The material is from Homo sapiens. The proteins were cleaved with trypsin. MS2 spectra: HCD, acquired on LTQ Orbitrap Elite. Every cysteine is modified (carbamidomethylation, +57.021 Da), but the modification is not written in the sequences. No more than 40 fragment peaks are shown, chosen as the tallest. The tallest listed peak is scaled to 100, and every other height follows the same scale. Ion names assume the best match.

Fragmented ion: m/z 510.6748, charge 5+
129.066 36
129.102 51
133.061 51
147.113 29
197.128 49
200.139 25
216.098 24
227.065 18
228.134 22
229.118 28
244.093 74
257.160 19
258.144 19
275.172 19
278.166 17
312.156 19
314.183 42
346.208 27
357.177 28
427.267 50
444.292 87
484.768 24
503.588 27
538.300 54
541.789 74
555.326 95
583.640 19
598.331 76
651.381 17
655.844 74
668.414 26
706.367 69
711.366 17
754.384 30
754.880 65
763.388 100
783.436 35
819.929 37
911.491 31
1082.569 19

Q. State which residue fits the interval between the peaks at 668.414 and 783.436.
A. Measured gap 115.022 versus residue mass 115.027: a match to aspartate (D).

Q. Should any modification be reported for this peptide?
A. No modification to report.

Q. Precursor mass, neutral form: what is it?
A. M = (m/z − 1.00728) × 5 = 2548.338 Da.

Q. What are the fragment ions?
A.
y1: 147.113
y2: 275.172
y3: 346.208
y8^2: 484.768
y9: 1082.569
y9^2: 541.789
y10^2: 598.331
y11^2: 655.844
y12^2: 706.367
y13^2: 763.388
y14^2: 819.929
b2: 200.139
b3: 314.183
b4: 427.267
b5: 555.326
b5^2: 278.166
b6: 668.414
b7: 783.436
b8: 911.491
y1-H2O: 129.102
y2-H2O: 257.160
y2-NH3: 258.144
y13-H2O^2: 754.384
y13-NH3^2: 754.880
b5-NH3: 538.300
b6-NH3: 651.381
internal NT: 216.098
internal NL: 228.134
internal ID: 229.118
internal DQ: 244.093
internal QID: 357.177

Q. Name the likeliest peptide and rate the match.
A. KANLQIDQINTDLNLERSHAQK
Match probability: 0.99

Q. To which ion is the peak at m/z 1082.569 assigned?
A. m/z: 1082.569 | Ion: y9 | Description: the last 9 residues (NLERSHAQK), charge 1+

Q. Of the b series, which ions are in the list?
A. b2, b3, b4, b5, b6, b7 and b8.